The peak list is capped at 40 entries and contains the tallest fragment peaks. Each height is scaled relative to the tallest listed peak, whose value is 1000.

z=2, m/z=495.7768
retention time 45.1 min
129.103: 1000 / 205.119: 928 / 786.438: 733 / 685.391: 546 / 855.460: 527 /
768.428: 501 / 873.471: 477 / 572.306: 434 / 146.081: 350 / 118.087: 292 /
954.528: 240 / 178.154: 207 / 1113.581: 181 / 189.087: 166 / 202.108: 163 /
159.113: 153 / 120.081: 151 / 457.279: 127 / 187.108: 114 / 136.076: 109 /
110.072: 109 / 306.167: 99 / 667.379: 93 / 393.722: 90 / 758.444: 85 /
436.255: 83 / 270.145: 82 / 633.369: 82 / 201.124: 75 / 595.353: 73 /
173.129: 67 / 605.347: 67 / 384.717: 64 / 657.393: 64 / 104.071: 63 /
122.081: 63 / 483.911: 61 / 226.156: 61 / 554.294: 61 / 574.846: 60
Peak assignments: 118.087 [y1] | 205.119 [y2] | 306.167 [y3] | 457.279 [b4] | 572.306 [b5] | 685.391 [b6] | 786.438 [b7] | 393.722 [b7^2+] | 873.471 [b8] | 187.108 [y2-18] | 554.294 [b5-18] | 667.379 [b6-18] | 768.428 [b7-18] | 384.717 [b7-18^2+] | 855.460 [b8-18] | 657.393 [a6] | 758.444 [a7] | 173.129 [TV-28 internal] | 189.087 [TS internal] | 201.124 [TV internal]
Putative IDs: {"KTVQDLTSV": "99%"}
Modified residues: none; Formula: C42H75N11O16; Precursor mass error: -0.3 ppm; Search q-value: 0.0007; Source protein: Heat shock factor-binding protein 1 (HSBP1, O75506); Order not shown by the fragments: K1-Q4

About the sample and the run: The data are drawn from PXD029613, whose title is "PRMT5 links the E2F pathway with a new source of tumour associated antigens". organism=Homo sapiens. The sample: strain: HCT116; material: colon cancer cells. Enzyme: none (no digestion step). Spectra from Orbitrap Fusion Lumos.